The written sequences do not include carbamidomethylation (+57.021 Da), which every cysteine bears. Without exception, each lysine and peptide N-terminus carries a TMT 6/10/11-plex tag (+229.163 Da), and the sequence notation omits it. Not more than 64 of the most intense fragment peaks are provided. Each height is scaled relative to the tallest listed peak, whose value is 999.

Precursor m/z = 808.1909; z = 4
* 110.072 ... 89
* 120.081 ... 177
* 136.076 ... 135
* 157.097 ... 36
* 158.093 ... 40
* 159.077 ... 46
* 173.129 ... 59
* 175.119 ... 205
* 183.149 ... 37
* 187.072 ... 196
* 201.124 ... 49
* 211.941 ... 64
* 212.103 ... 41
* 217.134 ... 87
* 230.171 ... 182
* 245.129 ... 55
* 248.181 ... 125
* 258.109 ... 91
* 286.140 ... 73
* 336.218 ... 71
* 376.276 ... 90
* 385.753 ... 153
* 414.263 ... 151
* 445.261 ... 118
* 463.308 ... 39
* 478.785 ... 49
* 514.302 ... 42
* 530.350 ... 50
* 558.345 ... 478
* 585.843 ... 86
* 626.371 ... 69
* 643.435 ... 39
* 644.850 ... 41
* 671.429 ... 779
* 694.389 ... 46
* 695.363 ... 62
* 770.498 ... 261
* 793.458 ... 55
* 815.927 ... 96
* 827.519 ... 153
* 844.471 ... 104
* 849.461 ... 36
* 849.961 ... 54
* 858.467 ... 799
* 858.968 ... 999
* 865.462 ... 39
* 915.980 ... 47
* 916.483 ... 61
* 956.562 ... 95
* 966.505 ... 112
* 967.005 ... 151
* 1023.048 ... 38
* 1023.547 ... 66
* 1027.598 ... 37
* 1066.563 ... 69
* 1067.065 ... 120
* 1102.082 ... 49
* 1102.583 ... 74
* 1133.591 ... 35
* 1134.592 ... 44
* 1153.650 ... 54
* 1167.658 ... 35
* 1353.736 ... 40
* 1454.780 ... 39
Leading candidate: GSALLVGEAASLTDPFTAEGIRPALLSGMR
Confidence: 0.99
Elemental formula: C139[13C]4H238N37[15N]O44S | Calculated mass: 3228.7379 Da | Explained intensity: 80% | Backbone bonds with an ion: 15 of 29 | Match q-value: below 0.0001 | From protein: Geranylgeranyl reductase (Synpcc7942_0508, Q31QX9) | Residues: 255-284 | Protein's organism: Synechococcus elongatus | Neutral mass: 3228.734 Da | Stretches of unproven order: G1-A3, P15-E19, G20-R22, P23-M29
Peak labels:
- 175.12: y(1)
- 844.47: y(8)
- 585.84: y(11)(2+)
- 858.47: y(16)(2+)
- 915.98: y(17)(2+)
- 966.51: y(18)(2+)
- 1023.05: y(19)(2+)
- 1066.56: y(20)(2+)
- 1102.08: y(21)(2+)
- 445.26: b(3)
- 558.35: b(4)
- 671.43: b(5)
- 770.50: b(6)
- 827.52: b(7)
- 956.56: b(8)
- 1027.60: b(9)
- 158.09: y(1)-17
- 1153.65: y(11)-17
- 1353.74: y(13)-17
- 1454.78: y(14)-17
- 849.46: y(16)-18(2+)
- 849.96: y(16)-17(2+)
- 1167.66: b(11)-18
- 530.35: a(4)
- 643.44: a(5)
- 157.10: int VG
- 159.08: int SA
- 173.13: int SL-28
- 187.07: int GE
- 201.12: int SL
- 217.13: int PF-28
- 245.13: int PF
- 258.11: int GEA
- 286.14: int VGE
- 120.08: Imm-F
- 230.17: cleaved tag
- 858.97: y(16)(2+) M+1
- 916.48: y(17)(2+) M+1
- 967.01: y(18)(2+) M+1
- 1023.55: y(19)(2+) M+1
- 1067.07: y(20)(2+) M+1
- 1102.58: y(21)(2+) M+1

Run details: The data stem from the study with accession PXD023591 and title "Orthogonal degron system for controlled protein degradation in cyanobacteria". The sample originates from Synechococcus elongatus PCC 7942 = FACHB-805. For digestion, trypsin was used.